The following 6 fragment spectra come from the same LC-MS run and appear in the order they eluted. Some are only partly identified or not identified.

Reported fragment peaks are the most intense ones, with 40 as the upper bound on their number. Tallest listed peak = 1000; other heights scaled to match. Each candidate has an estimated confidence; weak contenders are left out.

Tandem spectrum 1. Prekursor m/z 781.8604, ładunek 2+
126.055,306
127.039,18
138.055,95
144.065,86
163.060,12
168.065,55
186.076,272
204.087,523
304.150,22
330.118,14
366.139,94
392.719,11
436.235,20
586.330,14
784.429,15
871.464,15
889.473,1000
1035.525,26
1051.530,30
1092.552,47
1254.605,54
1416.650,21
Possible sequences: no reliable match

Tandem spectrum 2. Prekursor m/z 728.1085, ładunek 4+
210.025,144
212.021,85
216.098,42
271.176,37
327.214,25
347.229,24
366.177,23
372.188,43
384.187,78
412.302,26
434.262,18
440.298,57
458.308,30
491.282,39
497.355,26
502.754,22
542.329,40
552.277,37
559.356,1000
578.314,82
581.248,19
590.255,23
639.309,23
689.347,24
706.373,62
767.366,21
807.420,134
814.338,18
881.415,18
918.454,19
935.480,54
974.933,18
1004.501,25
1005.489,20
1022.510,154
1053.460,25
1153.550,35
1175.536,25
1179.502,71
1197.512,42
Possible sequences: unassigned

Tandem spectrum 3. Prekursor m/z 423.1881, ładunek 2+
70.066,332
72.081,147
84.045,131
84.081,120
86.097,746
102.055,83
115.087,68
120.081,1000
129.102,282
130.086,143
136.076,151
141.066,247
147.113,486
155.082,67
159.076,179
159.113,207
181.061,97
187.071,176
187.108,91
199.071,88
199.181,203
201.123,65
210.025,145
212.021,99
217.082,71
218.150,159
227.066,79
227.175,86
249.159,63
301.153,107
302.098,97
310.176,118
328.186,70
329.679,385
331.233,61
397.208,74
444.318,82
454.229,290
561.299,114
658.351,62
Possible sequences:
- EDFGSYK - 95%
Mods: none | Bonds covered: 5 of 6 | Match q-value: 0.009
Identified fragments:
147.113  y1
310.176  y2
397.208  y3
454.229  y4
301.153  y5(2+)
129.102  y1-H2O
130.086  y1-NH3
227.066  b2-H2O
102.055  a1
217.082  a2
84.045  imm E-H2O
84.081  imm K-NH3
120.081  imm F
136.076  imm Y

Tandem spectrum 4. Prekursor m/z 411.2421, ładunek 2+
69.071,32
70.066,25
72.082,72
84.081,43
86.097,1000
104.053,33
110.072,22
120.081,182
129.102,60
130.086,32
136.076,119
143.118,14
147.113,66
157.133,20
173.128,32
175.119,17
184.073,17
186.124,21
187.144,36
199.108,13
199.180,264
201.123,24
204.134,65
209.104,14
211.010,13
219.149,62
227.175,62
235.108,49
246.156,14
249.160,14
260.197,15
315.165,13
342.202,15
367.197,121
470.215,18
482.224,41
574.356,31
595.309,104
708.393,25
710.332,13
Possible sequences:
- ILLDYGK - 95%
Mods: none | Bonds covered: 6 of 6 | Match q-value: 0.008 | From protein: Vinculin (PLOB_00004932, A0ABN8QBZ3) | Species: Porites lobata
Identified fragments:
147.113  y1
204.134  y2
367.197  y3
482.224  y4
595.309  y5
708.393  y6
227.175  b2
129.102  y1-H2O
130.086  y1-NH3
186.124  y2-H2O
199.180  a2
342.202  LLD internal
84.081  imm K-NH3
86.097  imm L/I
136.076  imm Y

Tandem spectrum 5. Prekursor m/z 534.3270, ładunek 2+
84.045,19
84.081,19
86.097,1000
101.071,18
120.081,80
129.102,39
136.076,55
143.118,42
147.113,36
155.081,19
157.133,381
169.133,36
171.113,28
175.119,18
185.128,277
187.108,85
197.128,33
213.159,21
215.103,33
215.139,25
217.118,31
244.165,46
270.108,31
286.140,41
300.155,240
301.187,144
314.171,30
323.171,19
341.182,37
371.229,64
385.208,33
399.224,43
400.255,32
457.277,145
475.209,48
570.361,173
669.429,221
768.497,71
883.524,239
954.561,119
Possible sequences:
- IADVVIGVGPK - 99%
Mods: none | Bonds covered: 10 of 10 | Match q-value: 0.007 | From protein: Glycosyltransferase (PLOB_00009608, A0ABN8QT91) | Species: Porites lobata
Identified fragments:
147.113  y1
244.165  y2
301.187  y3
400.255  y4
457.277  y5
570.361  y6
669.429  y7
768.497  y8
883.524  y9
954.561  y10
185.128  b2
300.155  b3
399.224  b4
129.102  y1-H2O
157.133  a2
371.229  a4
143.118  IG-CO internal
155.081  GP internal
171.113  IG internal
187.108  DV-CO internal
213.159  VI internal
215.103  DV internal
286.140  ADV internal
314.171  DVV internal
385.208  ADVV internal
84.081  imm K-NH3
86.097  imm L/I

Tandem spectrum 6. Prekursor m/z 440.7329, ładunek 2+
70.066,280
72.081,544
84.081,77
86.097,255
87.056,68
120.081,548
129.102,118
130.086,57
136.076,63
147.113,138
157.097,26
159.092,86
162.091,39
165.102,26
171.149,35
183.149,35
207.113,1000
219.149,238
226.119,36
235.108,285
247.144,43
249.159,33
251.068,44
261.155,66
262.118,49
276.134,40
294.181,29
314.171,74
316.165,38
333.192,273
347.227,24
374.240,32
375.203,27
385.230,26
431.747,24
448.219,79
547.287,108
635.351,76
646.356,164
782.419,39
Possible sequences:
- SFVVDWK - 90%
Mods: none | Bonds covered: 5 of 6 | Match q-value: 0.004
Identified fragments:
147.113  y1
333.192  y2
448.219  y3
547.287  y4
646.356  y5
235.108  b2
129.102  y1-H2O
130.086  y1-NH3
316.165  b3-H2O
207.113  a2
219.149  FV-CO internal
247.144  FV internal
314.171  VVD internal
72.081  imm V
84.081  imm K-NH3
120.081  imm F
159.092  imm W

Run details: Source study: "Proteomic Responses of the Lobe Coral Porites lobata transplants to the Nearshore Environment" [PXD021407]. The sample comes from Porites lobata. The sample: material: coral fragment; extract: host S9 post-mitochondrial protein fraction, tryptic digest. Enzyme used for proteolysis: trypsin. The peptide ions were fragmented by HCD; the mass spectrometer was Q Exactive.